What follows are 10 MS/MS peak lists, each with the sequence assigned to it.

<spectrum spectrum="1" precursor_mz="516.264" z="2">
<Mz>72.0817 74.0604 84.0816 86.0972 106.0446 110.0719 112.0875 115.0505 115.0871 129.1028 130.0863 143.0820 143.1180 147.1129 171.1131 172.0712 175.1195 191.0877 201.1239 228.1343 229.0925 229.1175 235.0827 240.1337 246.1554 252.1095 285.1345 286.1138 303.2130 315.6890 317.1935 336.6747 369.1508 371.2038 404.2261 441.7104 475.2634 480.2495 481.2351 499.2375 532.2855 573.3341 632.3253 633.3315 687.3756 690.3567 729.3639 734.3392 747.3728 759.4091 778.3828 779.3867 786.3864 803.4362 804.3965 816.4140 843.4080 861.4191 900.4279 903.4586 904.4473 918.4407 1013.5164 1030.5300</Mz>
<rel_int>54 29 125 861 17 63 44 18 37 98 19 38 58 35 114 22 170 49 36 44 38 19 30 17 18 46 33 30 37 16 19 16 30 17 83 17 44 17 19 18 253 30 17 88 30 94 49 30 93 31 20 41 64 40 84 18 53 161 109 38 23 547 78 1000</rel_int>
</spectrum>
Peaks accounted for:
74.06 immonium T
86.10 immonium L/I
112.09 immonium R-17
115.05 internal-GG
115.09 internal-AA-28
143.08 internal-AA
143.12 a2
171.11 b2
172.07 internal-GGG
175.12 y1
228.13 b3
229.09 internal-GGGG
246.16 y2
317.19 y3
336.67 y8-18^2+
404.23 y4
475.26 y5
532.29 y6
633.33 y7
690.36 y8
729.36 y9-18
747.37 y9
804.40 y10
843.41 y11-18
861.42 y11
900.43 y12-18
918.44 y12
Likeliest peptide: IGGGGGTGASAAR (0.99)
Formula: C40H70N16O16 | Intensity explained: 58% | Backbone bonds with an ion: 12 of 12 | Taxon: Streptomyces rimosus

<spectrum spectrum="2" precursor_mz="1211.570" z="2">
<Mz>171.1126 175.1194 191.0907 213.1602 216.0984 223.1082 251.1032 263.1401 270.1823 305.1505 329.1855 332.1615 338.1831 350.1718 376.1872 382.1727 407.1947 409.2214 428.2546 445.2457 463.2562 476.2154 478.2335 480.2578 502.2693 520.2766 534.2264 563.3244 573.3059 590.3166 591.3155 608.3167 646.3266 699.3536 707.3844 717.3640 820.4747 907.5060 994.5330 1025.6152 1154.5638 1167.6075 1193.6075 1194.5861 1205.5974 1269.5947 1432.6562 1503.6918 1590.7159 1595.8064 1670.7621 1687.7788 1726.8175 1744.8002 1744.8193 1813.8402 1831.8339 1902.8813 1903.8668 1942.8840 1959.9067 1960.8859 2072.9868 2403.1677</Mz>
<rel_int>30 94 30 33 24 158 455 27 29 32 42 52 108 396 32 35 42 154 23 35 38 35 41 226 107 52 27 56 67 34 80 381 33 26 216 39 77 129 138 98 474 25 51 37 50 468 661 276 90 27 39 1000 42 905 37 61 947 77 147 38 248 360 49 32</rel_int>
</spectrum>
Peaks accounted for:
171.11 internal-LG
175.12 y1
213.16 internal-VL
216.10 internal-GAS
223.11 a2
251.10 b2
263.14 internal-YV
270.18 internal-VLG
329.19 internal-LGAS
332.16 b3-18
338.18 y2
350.17 b3
409.22 y3
428.25 internal-SLVQ
445.25 b4-18
463.26 b4
480.26 y4
502.27 b5-18
520.28 b5
563.32 a6
573.31 b6-18
591.32 b6
608.32 y5
707.38 y6
717.36 b8-18
820.47 y7
907.51 y8
994.53 y9
1154.56 y10
1269.59 y11
1432.66 y12
1503.69 y13
1590.72 y14
1670.76 y15-17
1687.78 y15
1744.80 y16
1831.83 y17
1902.88 y18
1942.88 b19
1959.91 y19
2072.99 y20
Likeliest peptide: SYVLGASGPSAYDC(cam)SSLVQAAYR (0.99)
Formula: C105H160N28O36S | Intensity explained: 86% | Backbone bonds with an ion: 21 of 22 | Taxon: Streptomyces rimosus

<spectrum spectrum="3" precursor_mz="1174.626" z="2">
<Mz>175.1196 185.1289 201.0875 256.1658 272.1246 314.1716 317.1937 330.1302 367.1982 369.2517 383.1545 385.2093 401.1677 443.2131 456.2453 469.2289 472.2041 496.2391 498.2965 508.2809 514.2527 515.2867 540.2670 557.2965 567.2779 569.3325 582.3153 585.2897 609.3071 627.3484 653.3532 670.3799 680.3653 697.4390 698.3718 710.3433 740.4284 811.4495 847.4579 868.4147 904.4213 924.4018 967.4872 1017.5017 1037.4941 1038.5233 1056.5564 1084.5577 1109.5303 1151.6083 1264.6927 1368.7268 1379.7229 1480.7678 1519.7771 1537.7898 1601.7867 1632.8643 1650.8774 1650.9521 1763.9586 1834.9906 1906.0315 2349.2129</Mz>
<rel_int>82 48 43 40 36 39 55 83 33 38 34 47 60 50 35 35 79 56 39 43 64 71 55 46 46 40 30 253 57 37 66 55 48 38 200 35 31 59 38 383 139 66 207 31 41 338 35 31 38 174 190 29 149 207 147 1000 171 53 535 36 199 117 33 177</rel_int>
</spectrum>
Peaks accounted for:
175.12 y1
185.13 b2
201.09 internal-AE
256.17 internal-AAL
272.12 internal-EAA
314.17 b3
317.19 y3
330.13 internal-AEE
369.25 internal-AALL
385.21 internal-EAAL
401.17 internal-AEEA
443.21 b4
496.24 b5-18
514.25 b5
557.30 a6
567.28 b6-18
585.29 b6
670.38 a7
680.37 b7-18
698.37 b7
710.34 y6
868.41 y8
967.49 y9
1038.52 y10
1056.56 a11
1084.56 b11
1151.61 y11
1264.69 y12
1379.72 y13
1480.77 y14
1519.78 y15-18
1537.79 y15
1632.86 y16-18
1650.88 y16
1763.96 y17
1834.99 y18
1906.03 y19
Likeliest peptide: LAEEAALLGTDLLAVGTTYEAAR (0.99)
Formula: C103H170N26O36 | Intensity explained: 77% | Backbone bonds with an ion: 17 of 22 | Taxon: Streptomyces rimosus

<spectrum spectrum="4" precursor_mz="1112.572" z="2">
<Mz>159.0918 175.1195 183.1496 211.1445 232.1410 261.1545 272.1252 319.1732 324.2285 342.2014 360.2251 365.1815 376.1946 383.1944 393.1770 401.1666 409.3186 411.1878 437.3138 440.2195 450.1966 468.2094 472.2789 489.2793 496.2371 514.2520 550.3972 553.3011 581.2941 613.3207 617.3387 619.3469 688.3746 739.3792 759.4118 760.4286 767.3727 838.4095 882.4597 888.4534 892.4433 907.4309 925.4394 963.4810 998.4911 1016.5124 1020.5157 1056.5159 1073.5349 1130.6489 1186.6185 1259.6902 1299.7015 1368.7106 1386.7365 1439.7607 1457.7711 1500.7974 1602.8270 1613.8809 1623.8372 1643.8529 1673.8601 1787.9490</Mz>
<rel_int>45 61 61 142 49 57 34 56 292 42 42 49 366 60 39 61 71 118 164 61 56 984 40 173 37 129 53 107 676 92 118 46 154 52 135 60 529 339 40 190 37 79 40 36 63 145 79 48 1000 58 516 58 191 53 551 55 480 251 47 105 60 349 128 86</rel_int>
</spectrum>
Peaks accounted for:
159.09 immonium W
175.12 y1
232.14 y2
272.13 internal-EAA
319.17 y3
376.19 y4
383.19 a4
393.18 b4-18
411.19 b4
450.20 b5-18
468.21 b5
489.28 y5
553.30 a6
581.29 b6
617.34 y6
688.37 y7
739.38 a7
759.41 y8
767.37 b7
838.41 b8
888.45 y9
907.43 b9-18
925.44 b9
1016.51 y10
1020.52 b10-18
1056.52 y11-17
1073.53 y11
1186.62 y12
1299.70 y13
1386.74 y14
1439.76 y15-18
1457.77 y15
1643.85 y16
Likeliest peptide: (pyro)-QGELGLWASLLGQEAAQIGSGR (0.99)
Formula: C97H154N28O32 | Intensity explained: 76% | Backbone bonds with an ion: 18 of 21 | Taxon: Streptomyces rimosus

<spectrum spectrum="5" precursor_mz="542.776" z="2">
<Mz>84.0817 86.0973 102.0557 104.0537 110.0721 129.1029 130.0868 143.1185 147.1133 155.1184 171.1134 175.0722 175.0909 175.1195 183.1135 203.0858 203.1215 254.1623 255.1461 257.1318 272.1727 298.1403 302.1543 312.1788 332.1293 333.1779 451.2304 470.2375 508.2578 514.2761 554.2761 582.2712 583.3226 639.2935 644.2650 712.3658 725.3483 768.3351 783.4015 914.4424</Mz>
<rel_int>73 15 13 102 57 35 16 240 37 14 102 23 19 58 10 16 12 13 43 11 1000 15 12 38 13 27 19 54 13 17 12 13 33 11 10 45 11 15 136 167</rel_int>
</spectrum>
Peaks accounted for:
84.08 immonium K-17
86.10 immonium L/I
102.06 immonium E
104.05 immonium M
110.07 immonium H
129.10 y1-18
130.09 y1-17
143.12 a2
147.11 y1
171.11 b2
175.09 internal-MA-28
203.09 internal-MA
302.15 b3
332.13 internal-MAE
333.18 y3
451.23 internal-AELH
470.24 y4
583.32 y5
712.37 y6
783.40 y7
914.44 y8
Likeliest peptide: AVMAELHGEK (0.99)
Formula: C46H77N13O15S | Intensity explained: 48% | Backbone bonds with an ion: 7 of 9 | Taxon: Streptomyces rimosus

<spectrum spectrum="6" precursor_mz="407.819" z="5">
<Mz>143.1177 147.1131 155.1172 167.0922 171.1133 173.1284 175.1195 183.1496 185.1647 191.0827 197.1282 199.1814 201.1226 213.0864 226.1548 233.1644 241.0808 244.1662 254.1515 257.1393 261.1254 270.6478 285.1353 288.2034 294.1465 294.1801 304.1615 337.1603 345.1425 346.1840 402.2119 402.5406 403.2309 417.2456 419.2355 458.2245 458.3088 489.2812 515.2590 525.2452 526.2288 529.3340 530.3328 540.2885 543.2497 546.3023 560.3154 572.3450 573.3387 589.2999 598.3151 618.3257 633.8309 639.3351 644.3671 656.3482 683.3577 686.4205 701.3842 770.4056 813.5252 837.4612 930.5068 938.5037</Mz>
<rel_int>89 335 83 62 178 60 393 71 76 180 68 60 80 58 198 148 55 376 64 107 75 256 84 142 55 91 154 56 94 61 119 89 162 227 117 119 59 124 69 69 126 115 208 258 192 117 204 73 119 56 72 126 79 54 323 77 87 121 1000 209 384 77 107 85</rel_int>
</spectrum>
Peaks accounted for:
147.11 y1
489.28 y4
515.26 a4
525.25 b4-18
526.23 b4-17
543.25 b4
589.30 y11-18^2+
598.32 y11^2+
618.33 y5
633.83 y12^2+
656.35 b5
930.51 y8
Likeliest peptide: QREEIIAAGHAQIEADRK (0.90)
Formula: C85H143N29O29 | Intensity explained: 16% | Backbone bonds with an ion: 8 of 17 | Taxon: Streptomyces rimosus

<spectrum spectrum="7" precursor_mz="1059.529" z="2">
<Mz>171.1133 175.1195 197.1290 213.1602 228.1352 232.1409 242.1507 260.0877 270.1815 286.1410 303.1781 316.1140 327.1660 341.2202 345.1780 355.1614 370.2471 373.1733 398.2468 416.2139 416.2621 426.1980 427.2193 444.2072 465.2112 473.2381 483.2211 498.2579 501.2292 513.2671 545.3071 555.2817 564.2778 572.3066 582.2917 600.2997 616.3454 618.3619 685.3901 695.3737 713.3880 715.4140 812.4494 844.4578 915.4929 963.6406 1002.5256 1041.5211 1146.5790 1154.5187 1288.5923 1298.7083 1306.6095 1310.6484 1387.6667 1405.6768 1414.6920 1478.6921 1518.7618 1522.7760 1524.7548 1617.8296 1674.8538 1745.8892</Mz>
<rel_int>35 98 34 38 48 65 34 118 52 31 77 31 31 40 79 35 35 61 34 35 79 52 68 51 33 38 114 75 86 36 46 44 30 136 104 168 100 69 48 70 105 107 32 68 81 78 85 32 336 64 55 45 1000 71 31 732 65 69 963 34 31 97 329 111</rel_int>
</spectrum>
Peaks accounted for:
171.11 internal-GL
175.12 y1
213.16 internal-VL
228.14 internal-AGV
232.14 y2
242.15 internal-GLA
260.09 b3
270.18 internal-GVL
286.14 internal-DGL
303.18 y3
341.22 internal-LAGV
345.18 a4
355.16 b4-18
373.17 b4
416.21 a5
416.26 y4
426.20 b5-18
444.21 b5
473.24 a6
483.22 b6-18
501.23 b6
545.31 y5
572.31 a7
582.29 b7-18
600.30 b7
616.35 y6
685.39 a8
695.37 b8-18
713.39 b8
715.41 y7
812.45 b9
844.46 y8
915.49 y9
1002.53 y10
1146.58 y12
1288.59 y13-18
1306.61 y13
1387.67 y14-18
1405.68 y14
1518.76 y15
1617.83 y16
1674.85 y17
1745.89 y18
Likeliest peptide: SDGLAGVLVC(cam)SGSAEVAELAGR (0.99)
Formula: C87H148N26O33S | Intensity explained: 86% | Backbone bonds with an ion: 18 of 21 | Taxon: Streptomyces rimosus

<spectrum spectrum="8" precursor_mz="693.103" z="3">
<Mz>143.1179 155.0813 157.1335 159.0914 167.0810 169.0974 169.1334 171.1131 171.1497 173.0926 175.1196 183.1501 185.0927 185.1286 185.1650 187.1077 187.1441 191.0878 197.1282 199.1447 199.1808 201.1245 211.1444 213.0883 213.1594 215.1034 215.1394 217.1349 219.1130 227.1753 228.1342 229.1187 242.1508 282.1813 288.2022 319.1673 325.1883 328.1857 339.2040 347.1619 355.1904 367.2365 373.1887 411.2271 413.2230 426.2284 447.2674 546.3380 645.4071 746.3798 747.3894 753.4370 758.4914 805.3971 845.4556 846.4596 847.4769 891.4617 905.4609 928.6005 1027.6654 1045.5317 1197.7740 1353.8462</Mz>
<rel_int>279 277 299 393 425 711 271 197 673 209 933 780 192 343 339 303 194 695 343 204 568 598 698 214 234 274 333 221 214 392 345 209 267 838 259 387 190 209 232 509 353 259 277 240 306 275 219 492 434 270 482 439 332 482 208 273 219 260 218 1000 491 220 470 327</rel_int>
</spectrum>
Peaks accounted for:
171.15 a2
175.12 y1
199.14 b2
228.13 internal-GVA
282.18 internal-PLA
373.19 internal-AMIG
413.22 internal-PLAM
447.27 y4
546.34 y5
645.41 y6
758.49 y7
928.60 y9
1027.67 y10
1197.77 y12
Likeliest peptide: VVPLAMIGVAVVGLLVVGSKR (0.99)
Formula: C96H173N25O23S | Intensity explained: 29% | Backbone bonds with an ion: 9 of 20 | Taxon: Streptomyces rimosus

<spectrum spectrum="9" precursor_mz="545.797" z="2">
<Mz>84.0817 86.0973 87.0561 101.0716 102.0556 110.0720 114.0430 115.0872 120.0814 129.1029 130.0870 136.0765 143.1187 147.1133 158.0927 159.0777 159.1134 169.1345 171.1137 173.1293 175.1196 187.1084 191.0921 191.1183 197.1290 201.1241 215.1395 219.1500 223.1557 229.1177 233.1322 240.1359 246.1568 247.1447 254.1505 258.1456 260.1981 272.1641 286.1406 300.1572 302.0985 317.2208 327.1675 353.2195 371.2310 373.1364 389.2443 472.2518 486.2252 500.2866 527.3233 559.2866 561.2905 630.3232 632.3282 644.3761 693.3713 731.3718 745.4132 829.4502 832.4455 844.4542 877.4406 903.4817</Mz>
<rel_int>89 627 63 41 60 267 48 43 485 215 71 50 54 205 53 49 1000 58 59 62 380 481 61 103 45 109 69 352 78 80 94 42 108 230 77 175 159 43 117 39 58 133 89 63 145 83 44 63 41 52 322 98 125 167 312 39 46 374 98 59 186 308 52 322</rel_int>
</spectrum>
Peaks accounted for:
86.10 immonium L/I
102.06 immonium E
120.08 immonium F
158.09 y1-17
175.12 y1
219.15 a2
246.16 y2
247.14 b2
472.25 y4
559.29 y5
630.32 y6
731.37 y7
844.45 y8
Likeliest peptide: VFLTASPEAR (0.98)
Formula: C49H79N13O15 | Intensity explained: 34% | Backbone bonds with an ion: 7 of 9 | Taxon: Streptomyces rimosus
Probable second peptide in the scan: SVASIAGDEIK, charge 2, m/z 545.29; its peaks: y1 147.11, b2 187.11, b3 258.15, y2 260.20, y5 561.29, y6 632.33, y7 745.41, y8 832.45, y9 903.48

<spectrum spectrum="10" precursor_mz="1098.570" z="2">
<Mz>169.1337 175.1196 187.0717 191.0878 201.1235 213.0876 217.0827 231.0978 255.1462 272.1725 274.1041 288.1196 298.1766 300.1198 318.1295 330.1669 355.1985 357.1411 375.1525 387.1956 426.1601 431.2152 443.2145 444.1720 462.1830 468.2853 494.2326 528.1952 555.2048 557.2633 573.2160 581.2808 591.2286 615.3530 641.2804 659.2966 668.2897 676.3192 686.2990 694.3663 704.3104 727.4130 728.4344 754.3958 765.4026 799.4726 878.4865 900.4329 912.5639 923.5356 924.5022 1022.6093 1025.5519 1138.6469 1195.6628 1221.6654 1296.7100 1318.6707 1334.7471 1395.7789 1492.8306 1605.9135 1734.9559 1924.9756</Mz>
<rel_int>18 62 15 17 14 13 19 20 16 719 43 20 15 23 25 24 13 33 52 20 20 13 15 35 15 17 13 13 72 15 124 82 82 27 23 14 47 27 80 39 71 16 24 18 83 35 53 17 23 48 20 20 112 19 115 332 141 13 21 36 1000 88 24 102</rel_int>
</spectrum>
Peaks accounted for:
175.12 y1
187.07 internal-GE
201.12 internal-VT
213.09 internal-DP
217.08 internal-SE
231.10 internal-ET
255.15 y2-17
272.17 y2
274.10 b3
288.12 internal-GET
298.18 internal-PVT
300.12 internal-ETS-18
318.13 internal-ETS
330.17 internal-SEL
355.20 internal-PVTG
357.14 b4-18
375.15 b4
387.20 y3
431.22 internal-TSEL
444.17 b5-18
462.18 b5
468.29 internal-PVTGL
573.22 b6-18
581.28 y5
591.23 b6
615.35 internal-PVTGLF
676.32 a7
686.30 b7-18
694.37 y6
704.31 b7
765.40 y7
878.49 y8
900.43 b9
1025.55 y9
1138.65 y10
1195.66 y11
1296.71 y12
1395.78 y13
1492.83 y14
1605.91 y15
1734.96 y16
1924.98 b19
Likeliest peptide: SGETSELPVTGLFIAIGHDPR (0.99)
Formula: C97H154N26O32 | Intensity explained: 81% | Backbone bonds with an ion: 17 of 20 | Taxon: Streptomyces rimosus

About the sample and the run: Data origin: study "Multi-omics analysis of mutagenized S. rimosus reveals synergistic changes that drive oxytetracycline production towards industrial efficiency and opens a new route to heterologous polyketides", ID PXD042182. Organism: Streptomyces rimosus subsp. rimosus. The proteins underwent trypsin digestion. Data acquired on Q Exactive HF. Multiply charged fragments may be listed at their singly charged m/z, since the data were charge-deconvoluted.